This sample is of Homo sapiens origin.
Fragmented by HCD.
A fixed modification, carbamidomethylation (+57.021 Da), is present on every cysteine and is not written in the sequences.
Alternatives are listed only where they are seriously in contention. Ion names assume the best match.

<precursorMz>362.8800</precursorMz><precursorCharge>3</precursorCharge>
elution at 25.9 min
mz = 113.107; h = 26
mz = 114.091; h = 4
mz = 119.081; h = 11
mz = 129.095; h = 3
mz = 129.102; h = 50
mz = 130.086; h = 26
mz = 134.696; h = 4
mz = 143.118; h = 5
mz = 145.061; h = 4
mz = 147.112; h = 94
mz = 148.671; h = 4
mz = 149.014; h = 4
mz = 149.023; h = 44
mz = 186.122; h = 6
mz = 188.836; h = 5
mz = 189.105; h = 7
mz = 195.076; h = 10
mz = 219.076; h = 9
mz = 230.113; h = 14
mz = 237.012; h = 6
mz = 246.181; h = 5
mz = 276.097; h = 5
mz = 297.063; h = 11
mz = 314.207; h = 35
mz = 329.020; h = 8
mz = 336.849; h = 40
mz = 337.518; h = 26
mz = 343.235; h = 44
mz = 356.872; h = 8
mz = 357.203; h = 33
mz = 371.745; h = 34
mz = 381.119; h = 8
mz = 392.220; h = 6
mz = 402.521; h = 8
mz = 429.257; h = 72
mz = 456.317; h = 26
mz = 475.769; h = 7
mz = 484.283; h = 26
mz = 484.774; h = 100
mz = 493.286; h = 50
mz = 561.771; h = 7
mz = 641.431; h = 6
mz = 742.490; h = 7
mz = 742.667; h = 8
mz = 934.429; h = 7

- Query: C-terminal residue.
  Lysine (K)

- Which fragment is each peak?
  [(129.102, "y(1)-H2O"), (130.086, "y(1)-NH3"), (147.112, "y(1)"), (186.122, "internal-GK"), (230.113, "b(2)"), (246.181, "y(2)"), (343.235, "y(3)"), (356.872, "precursor-H2O+++"), (357.203, "precursor-NH3+++"), (371.745, "y(7)++"), (429.257, "y(8)++"), (456.317, "y(4)"), (484.283, "y(9)-H2O++"), (484.774, "y(9)-NH3++"), (493.286, "y(9)++"), (641.431, "y(6)"), (742.490, "y(7)")]

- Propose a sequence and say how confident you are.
  TQDTGKLPVK (probable, 90%)

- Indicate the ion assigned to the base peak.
  That peak, m/z 484.774, is y(9)-NH3++: the last 9 residues (QDTGKLPVK), charge 2+ after loss of ammonia.

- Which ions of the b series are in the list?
  b2.

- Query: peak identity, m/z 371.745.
  It is y(7)++ at m/z 371.745: the last 7 residues (TGKLPVK), charge 2+.

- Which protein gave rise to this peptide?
  Tyrosine-protein kinase CSK (CSK, P41240), residues 342 to 351.